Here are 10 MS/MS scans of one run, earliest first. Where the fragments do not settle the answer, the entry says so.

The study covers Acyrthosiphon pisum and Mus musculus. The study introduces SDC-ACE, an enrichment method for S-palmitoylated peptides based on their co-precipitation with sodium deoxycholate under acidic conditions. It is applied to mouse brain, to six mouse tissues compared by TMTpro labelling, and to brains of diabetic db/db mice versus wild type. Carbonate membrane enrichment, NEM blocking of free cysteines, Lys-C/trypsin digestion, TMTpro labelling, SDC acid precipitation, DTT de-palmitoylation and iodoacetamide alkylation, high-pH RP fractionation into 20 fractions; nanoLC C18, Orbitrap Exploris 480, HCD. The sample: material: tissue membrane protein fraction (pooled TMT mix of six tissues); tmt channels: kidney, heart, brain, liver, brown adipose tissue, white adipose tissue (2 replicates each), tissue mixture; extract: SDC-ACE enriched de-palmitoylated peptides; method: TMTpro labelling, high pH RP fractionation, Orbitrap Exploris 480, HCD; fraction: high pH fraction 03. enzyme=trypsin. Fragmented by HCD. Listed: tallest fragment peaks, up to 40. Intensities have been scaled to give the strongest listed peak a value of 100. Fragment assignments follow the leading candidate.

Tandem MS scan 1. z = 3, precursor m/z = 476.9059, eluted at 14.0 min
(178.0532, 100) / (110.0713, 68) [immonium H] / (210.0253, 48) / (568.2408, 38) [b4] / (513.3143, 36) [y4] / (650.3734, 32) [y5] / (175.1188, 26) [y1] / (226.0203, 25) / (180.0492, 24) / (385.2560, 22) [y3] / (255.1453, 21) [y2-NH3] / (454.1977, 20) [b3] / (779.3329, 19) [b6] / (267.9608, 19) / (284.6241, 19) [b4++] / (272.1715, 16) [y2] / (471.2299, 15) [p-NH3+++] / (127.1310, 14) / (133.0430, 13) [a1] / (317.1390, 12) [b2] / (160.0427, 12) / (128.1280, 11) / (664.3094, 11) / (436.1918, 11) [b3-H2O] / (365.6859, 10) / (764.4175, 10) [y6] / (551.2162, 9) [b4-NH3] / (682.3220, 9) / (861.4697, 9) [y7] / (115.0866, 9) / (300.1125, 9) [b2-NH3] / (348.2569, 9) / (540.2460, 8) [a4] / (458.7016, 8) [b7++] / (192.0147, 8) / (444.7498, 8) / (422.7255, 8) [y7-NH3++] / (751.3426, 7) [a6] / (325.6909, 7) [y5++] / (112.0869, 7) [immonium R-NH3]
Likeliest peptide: C(cam)RHNPNHQLPR - secure, 99%
PTMs: carbamidomethylation on C1; Molecular formula: C58H93N25O16S; Bonds covered: 9 of 10; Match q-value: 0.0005; Observed mass: 1427.696 Da

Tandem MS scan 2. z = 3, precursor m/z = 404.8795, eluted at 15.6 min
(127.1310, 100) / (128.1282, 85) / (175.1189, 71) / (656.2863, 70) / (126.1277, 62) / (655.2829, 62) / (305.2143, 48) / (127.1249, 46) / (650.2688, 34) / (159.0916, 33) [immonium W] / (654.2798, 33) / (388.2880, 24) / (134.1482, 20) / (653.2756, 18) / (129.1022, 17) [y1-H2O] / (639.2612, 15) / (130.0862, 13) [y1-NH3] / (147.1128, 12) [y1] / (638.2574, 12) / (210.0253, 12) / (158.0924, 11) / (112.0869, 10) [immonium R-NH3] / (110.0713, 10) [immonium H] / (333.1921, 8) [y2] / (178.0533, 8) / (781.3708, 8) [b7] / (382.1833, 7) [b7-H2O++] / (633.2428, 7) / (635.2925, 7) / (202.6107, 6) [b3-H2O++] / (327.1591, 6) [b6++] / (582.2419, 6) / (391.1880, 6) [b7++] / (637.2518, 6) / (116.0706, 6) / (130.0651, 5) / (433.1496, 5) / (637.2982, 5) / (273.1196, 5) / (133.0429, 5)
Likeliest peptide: QRHGSSQVWK - probable, 90%
PTMs: none; Molecular formula: C52H81N19O15; Bonds covered: 4 of 9; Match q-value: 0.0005; Observed mass: 1211.617 Da

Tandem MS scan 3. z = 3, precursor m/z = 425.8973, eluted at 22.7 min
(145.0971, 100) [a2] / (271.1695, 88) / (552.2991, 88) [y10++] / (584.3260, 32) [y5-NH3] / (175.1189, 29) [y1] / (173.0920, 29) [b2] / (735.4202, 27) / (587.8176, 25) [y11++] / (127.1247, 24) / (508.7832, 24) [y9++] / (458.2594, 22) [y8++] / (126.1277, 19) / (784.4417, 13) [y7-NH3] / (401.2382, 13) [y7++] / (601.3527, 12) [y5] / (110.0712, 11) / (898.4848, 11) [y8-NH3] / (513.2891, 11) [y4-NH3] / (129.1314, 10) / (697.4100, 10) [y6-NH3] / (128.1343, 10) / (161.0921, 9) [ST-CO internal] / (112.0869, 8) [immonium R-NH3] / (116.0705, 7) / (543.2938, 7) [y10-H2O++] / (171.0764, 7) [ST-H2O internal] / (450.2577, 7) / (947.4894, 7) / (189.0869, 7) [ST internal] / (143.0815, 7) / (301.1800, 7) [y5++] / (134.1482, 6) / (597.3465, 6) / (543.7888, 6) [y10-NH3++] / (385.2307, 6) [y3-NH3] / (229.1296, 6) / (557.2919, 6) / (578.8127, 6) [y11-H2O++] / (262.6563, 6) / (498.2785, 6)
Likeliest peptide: TASTNSIAQARR - secure, 99%
PTMs: none; Molecular formula: C50H90N20O19; Bonds covered: 7 of 11; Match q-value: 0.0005; Observed mass: 1274.670 Da

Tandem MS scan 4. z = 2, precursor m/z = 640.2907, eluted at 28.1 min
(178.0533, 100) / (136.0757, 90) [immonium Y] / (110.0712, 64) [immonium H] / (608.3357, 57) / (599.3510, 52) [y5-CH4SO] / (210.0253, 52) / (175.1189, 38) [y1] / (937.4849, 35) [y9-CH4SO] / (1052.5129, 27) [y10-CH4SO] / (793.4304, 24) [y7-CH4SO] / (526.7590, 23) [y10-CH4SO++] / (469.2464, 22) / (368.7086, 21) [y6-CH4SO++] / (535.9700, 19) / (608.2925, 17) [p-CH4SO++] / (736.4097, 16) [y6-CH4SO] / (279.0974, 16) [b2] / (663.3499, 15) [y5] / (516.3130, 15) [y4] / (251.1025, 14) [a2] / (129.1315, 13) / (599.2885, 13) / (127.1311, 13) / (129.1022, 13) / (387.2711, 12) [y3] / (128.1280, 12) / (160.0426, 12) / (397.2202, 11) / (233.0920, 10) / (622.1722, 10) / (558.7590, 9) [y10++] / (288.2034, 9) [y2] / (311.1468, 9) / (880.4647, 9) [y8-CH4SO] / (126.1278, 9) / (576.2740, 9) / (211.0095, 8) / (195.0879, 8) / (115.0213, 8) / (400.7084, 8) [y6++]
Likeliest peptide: YDGSGHM(ox)EVLR - secure, 99%
PTMs: oxidation on M7; Molecular formula: C53H82N16O19S; Bonds covered: 8 of 10; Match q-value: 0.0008; Observed mass: 1278.567 Da

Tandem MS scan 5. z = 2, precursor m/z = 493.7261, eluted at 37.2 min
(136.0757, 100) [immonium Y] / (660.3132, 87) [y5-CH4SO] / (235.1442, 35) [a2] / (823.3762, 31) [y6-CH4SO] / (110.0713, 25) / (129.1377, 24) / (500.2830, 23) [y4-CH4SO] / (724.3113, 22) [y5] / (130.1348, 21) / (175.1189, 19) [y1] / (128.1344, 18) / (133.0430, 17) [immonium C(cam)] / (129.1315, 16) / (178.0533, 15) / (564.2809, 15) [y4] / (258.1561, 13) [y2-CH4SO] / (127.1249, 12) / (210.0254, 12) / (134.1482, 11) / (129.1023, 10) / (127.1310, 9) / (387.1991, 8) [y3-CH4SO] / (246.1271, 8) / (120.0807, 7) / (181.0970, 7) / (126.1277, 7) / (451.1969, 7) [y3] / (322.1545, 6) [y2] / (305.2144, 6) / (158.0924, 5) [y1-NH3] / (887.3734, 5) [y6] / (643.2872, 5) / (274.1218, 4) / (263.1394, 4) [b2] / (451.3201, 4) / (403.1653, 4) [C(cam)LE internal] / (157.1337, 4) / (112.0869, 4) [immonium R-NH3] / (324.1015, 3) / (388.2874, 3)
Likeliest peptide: VYC(cam)LEM(ox)R - secure, 99%
PTMs: carbamidomethylation on C3 and oxidation on M6; Molecular formula: C41H67N11O13S2; Bonds covered: 6 of 6; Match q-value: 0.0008; Observed mass: 985.438 Da

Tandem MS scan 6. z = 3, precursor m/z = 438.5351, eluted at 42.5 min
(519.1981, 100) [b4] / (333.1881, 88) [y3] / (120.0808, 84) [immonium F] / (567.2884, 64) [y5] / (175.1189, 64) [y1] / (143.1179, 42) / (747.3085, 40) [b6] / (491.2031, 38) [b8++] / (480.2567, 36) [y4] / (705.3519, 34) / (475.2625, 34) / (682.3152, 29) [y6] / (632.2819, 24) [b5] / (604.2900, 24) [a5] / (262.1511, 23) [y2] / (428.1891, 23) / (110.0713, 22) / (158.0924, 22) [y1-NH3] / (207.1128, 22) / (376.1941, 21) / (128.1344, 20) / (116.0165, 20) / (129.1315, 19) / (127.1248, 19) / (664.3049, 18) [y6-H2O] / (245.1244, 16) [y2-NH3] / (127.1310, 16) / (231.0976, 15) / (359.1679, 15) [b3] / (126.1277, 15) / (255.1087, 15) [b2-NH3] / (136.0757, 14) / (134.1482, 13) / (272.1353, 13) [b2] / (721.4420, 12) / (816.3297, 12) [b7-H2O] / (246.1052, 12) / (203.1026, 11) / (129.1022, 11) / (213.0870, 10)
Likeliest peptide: DRSC(cam)LDSFASR - secure, 99%
PTMs: carbamidomethylation on C4; Molecular formula: C52H84N18O20S; Bonds covered: 9 of 10; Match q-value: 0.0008; Observed mass: 1312.583 Da

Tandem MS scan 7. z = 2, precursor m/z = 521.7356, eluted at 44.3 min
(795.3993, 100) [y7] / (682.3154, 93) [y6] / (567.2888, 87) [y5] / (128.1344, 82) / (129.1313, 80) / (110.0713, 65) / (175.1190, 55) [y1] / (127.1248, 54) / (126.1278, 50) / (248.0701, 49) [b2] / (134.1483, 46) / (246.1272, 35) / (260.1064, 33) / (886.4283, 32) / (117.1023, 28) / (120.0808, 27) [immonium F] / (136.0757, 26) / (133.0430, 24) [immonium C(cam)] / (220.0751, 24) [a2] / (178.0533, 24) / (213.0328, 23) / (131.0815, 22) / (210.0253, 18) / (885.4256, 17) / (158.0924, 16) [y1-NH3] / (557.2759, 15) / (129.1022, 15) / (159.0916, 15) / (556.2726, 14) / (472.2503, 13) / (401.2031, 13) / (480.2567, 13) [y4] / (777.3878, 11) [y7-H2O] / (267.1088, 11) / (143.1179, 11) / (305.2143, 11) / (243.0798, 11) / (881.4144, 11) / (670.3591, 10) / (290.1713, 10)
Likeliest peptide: SC(cam)LDSFASR - secure, 99%
PTMs: carbamidomethylation on C2; Molecular formula: C42H67N13O16S; Bonds covered: 5 of 8; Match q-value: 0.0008; Observed mass: 1041.457 Da

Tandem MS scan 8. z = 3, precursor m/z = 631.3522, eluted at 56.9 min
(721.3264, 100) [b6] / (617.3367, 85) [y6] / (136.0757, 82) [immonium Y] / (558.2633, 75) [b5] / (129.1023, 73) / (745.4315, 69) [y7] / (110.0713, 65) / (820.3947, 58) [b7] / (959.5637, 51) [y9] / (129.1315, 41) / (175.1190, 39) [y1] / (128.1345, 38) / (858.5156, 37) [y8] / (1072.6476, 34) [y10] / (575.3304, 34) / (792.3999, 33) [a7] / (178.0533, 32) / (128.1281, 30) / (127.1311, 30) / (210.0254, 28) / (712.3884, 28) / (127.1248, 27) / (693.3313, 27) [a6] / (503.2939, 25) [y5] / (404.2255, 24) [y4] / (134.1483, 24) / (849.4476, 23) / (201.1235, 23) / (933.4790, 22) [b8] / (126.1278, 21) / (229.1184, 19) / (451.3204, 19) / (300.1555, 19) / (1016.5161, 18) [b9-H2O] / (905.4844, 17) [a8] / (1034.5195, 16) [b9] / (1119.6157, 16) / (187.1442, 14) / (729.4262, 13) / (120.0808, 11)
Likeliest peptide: RDTGQYVLTLKNVAGTR - secure, 99%
PTMs: none; Molecular formula: C81H138N26O26; Bonds covered: 10 of 16; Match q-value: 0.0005; Observed mass: 1891.035 Da

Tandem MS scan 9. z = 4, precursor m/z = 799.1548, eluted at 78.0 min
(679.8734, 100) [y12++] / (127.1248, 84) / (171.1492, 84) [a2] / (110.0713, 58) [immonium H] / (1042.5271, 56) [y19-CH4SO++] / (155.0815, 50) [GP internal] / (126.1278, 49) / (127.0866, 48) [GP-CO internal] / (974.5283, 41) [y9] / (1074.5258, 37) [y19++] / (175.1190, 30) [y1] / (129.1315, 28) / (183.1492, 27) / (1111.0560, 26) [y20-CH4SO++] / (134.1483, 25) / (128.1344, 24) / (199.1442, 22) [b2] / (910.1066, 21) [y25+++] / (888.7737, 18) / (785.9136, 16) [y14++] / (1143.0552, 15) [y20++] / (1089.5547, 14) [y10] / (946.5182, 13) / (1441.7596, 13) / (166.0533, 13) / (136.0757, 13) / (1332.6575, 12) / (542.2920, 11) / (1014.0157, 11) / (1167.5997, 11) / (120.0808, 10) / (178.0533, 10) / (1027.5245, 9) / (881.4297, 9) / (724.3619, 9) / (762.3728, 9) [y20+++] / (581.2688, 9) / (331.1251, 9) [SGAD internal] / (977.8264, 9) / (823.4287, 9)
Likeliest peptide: VVGPISGADLHGMLEM(ox)PDLRDGSNVIVTER - uncertain, 55%; VVGPISGADLHGM(ox)LEMPDLRDGSNVIVTER - outside chance, 35%
Observed mass: 3192.590 Da

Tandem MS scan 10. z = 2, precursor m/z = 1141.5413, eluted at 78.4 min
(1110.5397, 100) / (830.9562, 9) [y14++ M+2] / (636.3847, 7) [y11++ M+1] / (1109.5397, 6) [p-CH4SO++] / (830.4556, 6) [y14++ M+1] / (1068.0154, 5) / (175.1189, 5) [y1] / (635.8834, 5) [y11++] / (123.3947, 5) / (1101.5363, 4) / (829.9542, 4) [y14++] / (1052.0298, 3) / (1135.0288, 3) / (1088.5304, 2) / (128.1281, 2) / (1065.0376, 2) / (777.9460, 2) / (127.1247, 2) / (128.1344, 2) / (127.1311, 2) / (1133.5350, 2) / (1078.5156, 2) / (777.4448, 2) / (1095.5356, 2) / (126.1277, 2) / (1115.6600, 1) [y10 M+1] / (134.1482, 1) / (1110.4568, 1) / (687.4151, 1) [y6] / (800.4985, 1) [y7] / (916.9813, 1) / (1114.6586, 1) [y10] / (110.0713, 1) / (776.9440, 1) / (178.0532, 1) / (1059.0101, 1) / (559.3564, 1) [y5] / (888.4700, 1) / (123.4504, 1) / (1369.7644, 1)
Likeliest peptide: SNC(cam)M(ox)DC(cam)LDRTNVIQSLLAR - probable, 90%
PTMs: carbamidomethylation on C3, oxidation on M4 and carbamidomethylation on C6; Molecular formula: C90H156N30O33S3; Bonds covered: 7 of 18; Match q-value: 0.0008; Observed mass: 2281.068 Da